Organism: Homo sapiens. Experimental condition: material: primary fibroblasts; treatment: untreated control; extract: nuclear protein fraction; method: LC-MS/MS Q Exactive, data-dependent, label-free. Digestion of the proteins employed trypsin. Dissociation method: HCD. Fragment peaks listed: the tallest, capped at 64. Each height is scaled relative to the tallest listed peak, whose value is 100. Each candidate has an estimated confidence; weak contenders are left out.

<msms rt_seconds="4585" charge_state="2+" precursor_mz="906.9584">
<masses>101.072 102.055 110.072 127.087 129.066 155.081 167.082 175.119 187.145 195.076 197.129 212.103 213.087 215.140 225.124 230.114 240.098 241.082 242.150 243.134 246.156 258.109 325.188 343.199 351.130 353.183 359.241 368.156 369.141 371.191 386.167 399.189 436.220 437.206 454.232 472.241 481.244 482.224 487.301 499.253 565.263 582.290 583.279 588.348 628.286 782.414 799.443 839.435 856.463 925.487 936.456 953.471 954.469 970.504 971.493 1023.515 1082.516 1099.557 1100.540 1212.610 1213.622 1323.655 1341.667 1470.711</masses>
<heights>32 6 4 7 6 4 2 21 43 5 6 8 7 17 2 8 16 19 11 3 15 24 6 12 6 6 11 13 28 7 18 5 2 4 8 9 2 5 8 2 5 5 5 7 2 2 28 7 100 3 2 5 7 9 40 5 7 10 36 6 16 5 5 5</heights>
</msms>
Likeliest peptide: TLQEQLEN[Deamidated]GPNTQLAR
P(correct): 99%
Modifications: deamidation on N8 | Elemental formula: C75H125N23O29 | Monoisotopic mass: 1811.9014 Da | Backbone bonds with an ion: 13 of 15 | Protein match: Ribosome-binding protein 1 (RRBP1, Q9P2E9) | Measured neutral mass: 1811.902 Da | Stretches of unproven order: T1-L2, P10-N11
Peaks accounted for:
175.119: y1
246.156: y2
359.241: y3
487.301: y4
588.348: y5
799.443: y7
856.463: y8
971.493: y9
1100.540: y10
1213.622: y11
1341.667: y12
1470.711: y13
215.140: b2
343.199: b3
472.241: b4
782.414: y7-NH3
839.435: y8-NH3
953.471: y9-H2O
954.469: y9-NH3
1082.516: y10-H2O
1323.655: y12-H2O
197.129: b2-H2O
325.188: b3-H2O
454.232: b4-H2O
582.290: b5-H2O
583.279: b5-NH3
187.145: a2
127.087: int(GP-CO)
155.081: int(GP)
212.103: int(PN)
225.124: int(LE-H2O)
230.114: int(TQ)
240.098: int(QE-H2O)
242.150: int(LQ)
243.134: int(LE)
258.109: int(QE)
353.183: int(LQE-H2O)
368.156: int(QEQ-H2O)
371.191: int(LQE)
386.167: int(QEQ)
499.253: int(LQEQ)
101.072: imm(Q)
102.055: imm(E)